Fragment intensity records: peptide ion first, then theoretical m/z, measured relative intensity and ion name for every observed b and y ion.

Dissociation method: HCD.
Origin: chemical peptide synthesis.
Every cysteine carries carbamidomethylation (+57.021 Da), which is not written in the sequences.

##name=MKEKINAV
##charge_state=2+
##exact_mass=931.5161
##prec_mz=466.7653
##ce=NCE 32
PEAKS
673.388 = 100.0 y6
801.483 = 71.0 y7
401.245 = 49.0 y7(2+)
118.086 = 35.0 y1
189.123 = 32.0 y2
544.345 = 26.0 y5
260.143 = 23.0 b2
389.185 = 20.0 b3
815.444 = 20.0 b7
408.226 = 19.0 b7(2+)
744.407 = 16.0 b6
630.364 = 15.0 b5
517.280 = 10.0 b4
303.166 = 9.0 y3
416.250 = 8.0 y4
372.707 = 6.0 b6(2+)
259.144 = 1.0 b4(2+)

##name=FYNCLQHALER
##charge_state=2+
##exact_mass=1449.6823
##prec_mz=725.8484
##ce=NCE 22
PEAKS
570.783 = 100.0 y9(2+)
625.342 = 50.0 y5
753.400 = 44.0 y6
652.314 = 37.0 y10(2+)
488.283 = 32.0 y4
1140.558 = 28.0 y9
175.119 = 27.0 y1
866.484 = 21.0 y7
311.139 = 20.0 b2
1026.515 = 19.0 y8
417.246 = 16.0 y3
304.162 = 15.0 y2
963.414 = 15.0 b7
425.182 = 14.0 b3
1276.578 = 13.0 b10
826.355 = 12.0 b6
513.761 = 11.0 y8(2+)
698.297 = 11.0 b5
1034.451 = 11.0 b8
585.213 = 10.0 b4
1147.535 = 8.0 b9

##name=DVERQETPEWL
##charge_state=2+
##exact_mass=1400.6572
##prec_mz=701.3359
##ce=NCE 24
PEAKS
858.395 = 100.0 b7
1084.491 = 94.0 b9
544.277 = 66.0 y4
318.181 = 53.0 y2
635.789 = 45.0 b10(2+)
757.348 = 18.0 b6
542.749 = 11.0 b9(2+)
645.324 = 8.0 y5
215.103 = 4.0 b2
628.305 = 4.0 b5
1270.570 = 4.0 b10
132.102 = 3.0 y1
500.246 = 3.0 b4
478.228 = 2.0 b8(2+)
1058.526 = 2.0 y8
1187.569 = 2.0 y9
429.701 = 1.0 b7(2+)
447.224 = 1.0 y3

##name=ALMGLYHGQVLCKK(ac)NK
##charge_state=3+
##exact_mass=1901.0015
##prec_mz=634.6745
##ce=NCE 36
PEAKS
627.343 = 100.0 y10(2+)
793.927 = 81.0 y13(2+)
1116.619 = 81.0 y9
185.128 = 79.0 b2
859.447 = 74.0 y14(2+)
719.387 = 58.0 y5
832.471 = 58.0 y6
431.261 = 44.0 y3
708.874 = 43.0 y11(2+)
261.156 = 35.0 y2
1253.678 = 28.0 y10
931.539 = 23.0 y7
559.356 = 22.0 y4
147.113 = 20.0 y1
786.397 = 18.0 b7
558.813 = 16.0 y9(2+)
422.213 = 7.0 b8(2+)
765.417 = 7.0 y12(2+)
360.197 = 5.0 y5(2+)

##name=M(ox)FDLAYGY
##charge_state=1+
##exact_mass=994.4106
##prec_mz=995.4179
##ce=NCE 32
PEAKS
410.138 = 100.0 b3
295.111 = 54.0 b2
523.222 = 27.0 b4
594.259 = 13.0 b5
239.103 = 5.0 y2
182.081 = 3.0 y1

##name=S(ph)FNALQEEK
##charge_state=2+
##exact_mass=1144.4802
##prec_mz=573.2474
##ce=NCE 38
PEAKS
717.378 = 100.0 y6
646.341 = 63.0 y5
831.421 = 53.0 y7
147.113 = 45.0 y1
533.257 = 44.0 y4
276.155 = 38.0 y2
405.198 = 33.0 y3
315.074 = 11.0 b2
429.117 = 10.0 b3

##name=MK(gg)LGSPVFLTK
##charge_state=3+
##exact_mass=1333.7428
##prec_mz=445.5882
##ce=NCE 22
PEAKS
508.313 = 100.0 y4
352.721 = 73.0 y6(2+)
631.323 = 59.0 b5
364.692 = 37.0 b6(2+)
704.434 = 34.0 y6
607.381 = 24.0 y5
361.245 = 16.0 y3
248.160 = 14.0 y2
827.444 = 14.0 b7
254.660 = 12.0 y4(2+)
316.165 = 8.0 b5(2+)
544.291 = 7.0 b4
147.113 = 5.0 y1
414.226 = 5.0 b7(2+)
602.358 = 5.0 y10(2+)
848.488 = 5.0 y8
374.186 = 4.0 b2
396.237 = 3.0 y7(2+)
487.270 = 3.0 b3
791.466 = 3.0 y7
728.376 = 2.0 b6
244.138 = 1.0 b3(2+)

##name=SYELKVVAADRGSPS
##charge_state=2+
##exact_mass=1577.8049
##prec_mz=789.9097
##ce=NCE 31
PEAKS
859.427 = 100.0 y9
958.495 = 99.0 y10
760.358 = 61.0 y8
380.145 = 52.0 b3
1086.590 = 48.0 y11
720.393 = 30.0 b6
689.321 = 24.0 y7
203.103 = 22.0 y2
543.799 = 20.0 y11(2+)
493.229 = 16.0 b4
503.257 = 13.0 y5
688.862 = 12.0 b13(2+)
819.461 = 10.0 b7
1199.674 = 10.0 y12
600.341 = 8.0 y12(2+)
621.324 = 8.0 b5
251.103 = 6.0 b2
618.284 = 6.0 y6
616.835 = 5.0 b11(2+)
1376.717 = 5.0 b13
890.498 = 3.0 b8
106.050 = 2.0 y1
645.346 = 2.0 b12(2+)
290.135 = 1.0 y3